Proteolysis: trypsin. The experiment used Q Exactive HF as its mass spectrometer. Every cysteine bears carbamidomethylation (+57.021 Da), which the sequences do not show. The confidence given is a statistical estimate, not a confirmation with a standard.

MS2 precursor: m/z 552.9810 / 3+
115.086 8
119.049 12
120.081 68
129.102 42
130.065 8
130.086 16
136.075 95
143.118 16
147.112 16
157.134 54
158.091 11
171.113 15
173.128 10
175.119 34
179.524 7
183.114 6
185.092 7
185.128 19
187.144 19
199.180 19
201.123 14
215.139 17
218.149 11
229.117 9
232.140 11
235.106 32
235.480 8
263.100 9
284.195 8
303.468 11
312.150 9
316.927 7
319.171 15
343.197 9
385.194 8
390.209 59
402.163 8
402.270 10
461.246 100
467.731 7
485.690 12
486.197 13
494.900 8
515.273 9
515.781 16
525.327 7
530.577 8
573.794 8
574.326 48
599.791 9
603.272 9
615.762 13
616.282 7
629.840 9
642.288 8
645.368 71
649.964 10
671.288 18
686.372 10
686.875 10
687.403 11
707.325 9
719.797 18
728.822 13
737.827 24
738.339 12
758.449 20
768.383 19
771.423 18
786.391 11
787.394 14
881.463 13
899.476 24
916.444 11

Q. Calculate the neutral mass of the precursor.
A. Multiplying (m/z − 1.00728) by 3 gives a neutral mass of 1655.921 Da.

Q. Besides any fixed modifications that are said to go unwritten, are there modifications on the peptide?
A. No, none to report.

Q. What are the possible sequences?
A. IGLTANDTLIAIAASGR [99%]

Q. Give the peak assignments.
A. a2 at 143.118; y1-NH3 at 158.091; b2 at 171.113; y1 at 175.119; y2 at 232.140; b3 at 284.195; y3 at 319.171; internal-GLTA at 343.197; y4 at 390.209; internal-TAND at 402.163; y5 at 461.246; y6 at 574.326; y7 at 645.368; y8 at 758.449; b8-H2O at 768.383; b8 at 786.391; b9-H2O at 881.463; b9 at 899.476

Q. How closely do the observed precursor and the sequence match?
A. Against the calculated m/z of 552.9808, the error is +0.3 ppm.

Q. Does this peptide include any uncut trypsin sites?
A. None present.

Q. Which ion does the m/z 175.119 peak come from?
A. The signal at m/z 175.119 corresponds to y1, namely the last residue (R), charge 1+.